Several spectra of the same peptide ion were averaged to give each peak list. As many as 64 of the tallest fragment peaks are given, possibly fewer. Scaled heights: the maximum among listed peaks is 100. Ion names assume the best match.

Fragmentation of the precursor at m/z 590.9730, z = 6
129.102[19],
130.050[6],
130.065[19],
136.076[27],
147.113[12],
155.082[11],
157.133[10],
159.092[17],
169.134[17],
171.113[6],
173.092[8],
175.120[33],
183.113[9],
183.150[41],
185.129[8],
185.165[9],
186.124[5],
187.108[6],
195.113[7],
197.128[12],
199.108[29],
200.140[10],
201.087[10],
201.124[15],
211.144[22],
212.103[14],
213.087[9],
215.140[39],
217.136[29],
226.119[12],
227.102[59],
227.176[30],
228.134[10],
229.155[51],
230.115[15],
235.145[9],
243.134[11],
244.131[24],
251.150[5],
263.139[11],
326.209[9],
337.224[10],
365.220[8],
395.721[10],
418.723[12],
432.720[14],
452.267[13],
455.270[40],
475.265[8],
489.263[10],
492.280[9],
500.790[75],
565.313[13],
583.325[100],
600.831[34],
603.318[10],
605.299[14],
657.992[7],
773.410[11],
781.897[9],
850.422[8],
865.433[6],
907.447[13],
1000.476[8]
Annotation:
y8^2+ 500.790
a2 215.140
y10^2+ 600.831
y1 175.120
Imm-W 159.092
b15^3+ 605.299
b7^2+ 432.720
b15^2+ 907.447
y9^2+ 565.313
y7^2+ 452.267
b2 243.134
y6-NH3 773.410
b8^2+ 489.263
y6^2+ 395.721
b10^2+ 603.318
y8-NH3^2+ 492.280
b13^2+ 781.897
b14^2+ 850.422
Peptide candidates:
1) LEVNRDHLLDELDHNWEVLAEPIQTVMRR, probability 0.99
Modifications: none; Formula: C154H246N46O48S; Calculated mass: 3539.7943 Da; From protein: Adenylosuccinate lyase (purB, P0AB89); Position in protein: 367-395; Organism: Escherichia coli; Residues the ladder does not order: L1-E2, V3-H7, L9-D10, E11-D13, W16-L19, Q24-R28

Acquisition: The biological material was derived from Escherichia coli. Fragmentation = HCD.